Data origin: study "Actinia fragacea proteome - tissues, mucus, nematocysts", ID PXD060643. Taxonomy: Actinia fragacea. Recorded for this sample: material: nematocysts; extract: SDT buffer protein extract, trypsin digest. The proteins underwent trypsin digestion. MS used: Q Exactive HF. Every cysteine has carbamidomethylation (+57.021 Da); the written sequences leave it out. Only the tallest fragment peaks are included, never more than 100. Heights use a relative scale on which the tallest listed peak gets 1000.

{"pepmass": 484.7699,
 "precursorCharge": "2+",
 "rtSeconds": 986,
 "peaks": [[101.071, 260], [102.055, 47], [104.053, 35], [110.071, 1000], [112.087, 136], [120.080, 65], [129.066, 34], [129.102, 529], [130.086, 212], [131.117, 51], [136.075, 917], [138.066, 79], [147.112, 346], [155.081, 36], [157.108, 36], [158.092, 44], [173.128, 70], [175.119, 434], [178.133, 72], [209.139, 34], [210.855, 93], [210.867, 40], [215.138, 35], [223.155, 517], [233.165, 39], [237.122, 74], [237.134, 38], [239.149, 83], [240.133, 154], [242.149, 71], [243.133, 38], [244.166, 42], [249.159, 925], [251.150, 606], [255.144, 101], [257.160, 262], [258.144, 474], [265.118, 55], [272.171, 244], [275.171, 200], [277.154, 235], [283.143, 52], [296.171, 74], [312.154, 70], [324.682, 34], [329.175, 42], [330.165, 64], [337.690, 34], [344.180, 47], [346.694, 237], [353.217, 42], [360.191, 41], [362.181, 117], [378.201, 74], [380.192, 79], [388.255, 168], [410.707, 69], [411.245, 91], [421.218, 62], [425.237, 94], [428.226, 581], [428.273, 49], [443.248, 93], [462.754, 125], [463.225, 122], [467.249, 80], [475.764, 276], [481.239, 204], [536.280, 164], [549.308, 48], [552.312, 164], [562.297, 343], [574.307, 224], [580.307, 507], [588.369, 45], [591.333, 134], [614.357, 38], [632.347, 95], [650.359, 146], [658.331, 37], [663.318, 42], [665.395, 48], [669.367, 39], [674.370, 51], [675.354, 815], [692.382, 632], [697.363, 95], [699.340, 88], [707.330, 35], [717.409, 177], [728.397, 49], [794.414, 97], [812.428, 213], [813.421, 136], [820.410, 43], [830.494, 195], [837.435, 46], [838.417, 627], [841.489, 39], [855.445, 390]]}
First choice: IYTYRPR
Match probability: 0.99
Modifications: none
Theoretical neutral mass: 967.5240 Da
Intensity explained: 45%
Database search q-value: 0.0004
From protein: Uncharacterized protein LOC116298982 (LOC116298982, A0A6P8I668)
Protein positions: 165-171
Neutral mass: 967.525 Da
Ions assigned: {"112.087": "imm R-17", "136.075": "imm Y", "157.108": "y1-18", "158.092": "y1-17", "175.119": "y1", "237.122": "int. YT-28", "249.159": "a2", "255.144": "y2-17", "265.118": "int. YT", "272.171": "y2", "277.154": "b2", "296.171": "y4^2", "337.690": "y5-18^2", "346.694": "y5^2", "360.191": "b3-18", "378.201": "b3", "411.245": "y3-17", "421.218": "int. TYR", "428.226": "y6^2", "428.273": "y3", "475.764": "p-18^2", "574.307": "y4-17", "591.333": "y4", "669.367": "a5", "674.370": "y5-18", "675.354": "y5-17", "692.382": "y5", "697.363": "b5", "794.414": "b6", "837.435": "y6-18", "838.417": "y6-17", "855.445": "y6"}